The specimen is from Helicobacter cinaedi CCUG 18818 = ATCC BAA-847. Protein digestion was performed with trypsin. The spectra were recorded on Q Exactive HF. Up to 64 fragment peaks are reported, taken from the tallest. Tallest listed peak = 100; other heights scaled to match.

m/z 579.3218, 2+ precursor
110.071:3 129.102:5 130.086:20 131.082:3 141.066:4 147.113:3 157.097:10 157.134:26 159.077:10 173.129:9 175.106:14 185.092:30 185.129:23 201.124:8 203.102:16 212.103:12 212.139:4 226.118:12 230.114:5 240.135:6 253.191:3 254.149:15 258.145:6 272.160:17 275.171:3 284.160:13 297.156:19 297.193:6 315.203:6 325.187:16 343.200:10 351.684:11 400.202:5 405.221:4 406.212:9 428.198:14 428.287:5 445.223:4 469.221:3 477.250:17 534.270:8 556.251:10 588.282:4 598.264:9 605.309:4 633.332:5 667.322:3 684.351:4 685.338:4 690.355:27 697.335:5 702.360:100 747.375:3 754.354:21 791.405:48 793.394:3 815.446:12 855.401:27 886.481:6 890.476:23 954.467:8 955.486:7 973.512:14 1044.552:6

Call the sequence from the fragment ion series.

Precursor: m/z 579.3218; charge: 2+; neutral mass: 1156.629 Da.

y ladder, read from the C-terminal end, beginning with water plus a proton (19.018):
y1 147.113: +128.095 = K
y2 275.171: +128.058 = Q
y3 406.212: +131.041 = M
y4 477.250: +71.038 = A
y5 605.309: +128.059 = Q
y6 702.360: +97.051 = P
y7 815.446: +113.086 = L/I
y8 886.481: +71.035 = A
y9 973.512: +87.031 = S
y10 1044.552: +71.040 = A
From the last y ion to the intact peptide (MH+): 113.08 = L/I

Starting from a proton (1.007), the b series reads from the N-terminus:
b2 185.129: +184.122 = a gap consistent with A + L/I
b3 272.160: +87.031 = S
b4 343.200: +71.040 = A

The peptide that matches is LASALPQAMQK, with a calculated mass of 1156.627 Da. Telling L from I takes more than these masses.

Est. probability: 99%
Assignments:
| m/z | ion |
|---|---|
| 702.360 | y6 |
| 157.134 | a2 |
| 185.129 | b2 |
| 130.086 | y1-NH3 |
| 297.156 | int. PQA |
| 477.250 | y4 |
| 272.160 | b3 |
| 325.187 | b4-H2O |
| 254.149 | b3-H2O |
| 428.198 | int. PQAM |
| 973.512 | y9 |
| 212.103 | int. ASA-H2O |
| 815.446 | y7 |
| 226.118 | int. PQ |
| 351.684 | y6^2 |
| 556.251 | int. PQAMQ |
| 159.077 | int. AS |
| 343.200 | b4 |
| 406.212 | y3 |
| 258.145 | y2-NH3 |
| 315.203 | a4 |
| 1044.552 | y10 |
| 886.481 | y8 |
| 230.114 | int. ASA |
| 129.102 | y1-H2O |
| 605.309 | y5 |
| 685.338 | y6-NH3 |
| 141.066 | int. AS-H2O |
| 588.282 | y5-NH3 |
| 147.113 | y1 |
| 275.171 | y2 |
| 131.082 | int. AS-CO |